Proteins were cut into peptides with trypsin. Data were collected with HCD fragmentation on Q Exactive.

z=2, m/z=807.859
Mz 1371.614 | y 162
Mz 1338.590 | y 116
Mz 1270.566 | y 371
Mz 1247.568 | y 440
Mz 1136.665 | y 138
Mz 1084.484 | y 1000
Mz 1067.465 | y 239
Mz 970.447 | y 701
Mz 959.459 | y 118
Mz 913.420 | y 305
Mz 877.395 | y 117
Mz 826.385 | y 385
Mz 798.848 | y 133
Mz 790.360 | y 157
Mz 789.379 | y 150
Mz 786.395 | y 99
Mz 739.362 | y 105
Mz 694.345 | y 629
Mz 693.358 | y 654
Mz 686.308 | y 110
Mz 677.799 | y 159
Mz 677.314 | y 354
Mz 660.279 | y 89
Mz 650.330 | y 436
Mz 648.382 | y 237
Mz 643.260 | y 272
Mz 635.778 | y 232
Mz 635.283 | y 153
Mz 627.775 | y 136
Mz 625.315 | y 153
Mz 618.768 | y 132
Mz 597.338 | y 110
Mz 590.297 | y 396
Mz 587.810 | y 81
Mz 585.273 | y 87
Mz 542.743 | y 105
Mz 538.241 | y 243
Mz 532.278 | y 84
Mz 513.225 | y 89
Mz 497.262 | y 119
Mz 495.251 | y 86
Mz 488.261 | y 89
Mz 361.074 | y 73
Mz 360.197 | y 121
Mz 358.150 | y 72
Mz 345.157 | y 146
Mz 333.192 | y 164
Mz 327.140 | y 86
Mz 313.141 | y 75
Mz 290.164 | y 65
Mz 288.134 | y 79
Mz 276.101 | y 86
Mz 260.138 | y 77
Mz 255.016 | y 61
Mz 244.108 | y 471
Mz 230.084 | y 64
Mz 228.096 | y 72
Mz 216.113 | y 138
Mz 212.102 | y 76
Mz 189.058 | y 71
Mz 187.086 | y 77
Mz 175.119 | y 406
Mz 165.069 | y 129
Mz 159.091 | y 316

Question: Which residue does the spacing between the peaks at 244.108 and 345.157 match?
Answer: The spacing of 101.049 matches threonine (T), whose residue mass is 101.048.

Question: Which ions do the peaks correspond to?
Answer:
- 175.119: y1
- 360.197: y3
- 488.261: y4
- 625.315: y5
- 739.362: y6
- 826.385: y7
- 913.420: y8
- 970.447: y9
- 1084.484: y10
- 542.743: y10^2
- 1270.566: y11
- 635.778: y11^2
- 1371.614: y12
- 686.308: y12^2
- 244.108: b2
- 345.157: b3
- 1067.465: y10-NH3
- 677.314: y12-H2O^2
- 677.799: y12-NH3^2
- 327.140: b3-H2O
- 513.225: b4-H2O
- 216.113: a2
- 798.848: parent-H2O^2
- 260.138: WT-CO internal
- 288.134: WT internal
- 358.150: WNG internal
- 159.091: W immonium

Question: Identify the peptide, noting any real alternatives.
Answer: GWTWNGSSNHQANR
Reliability: 0.99
Not ruled out: none in contention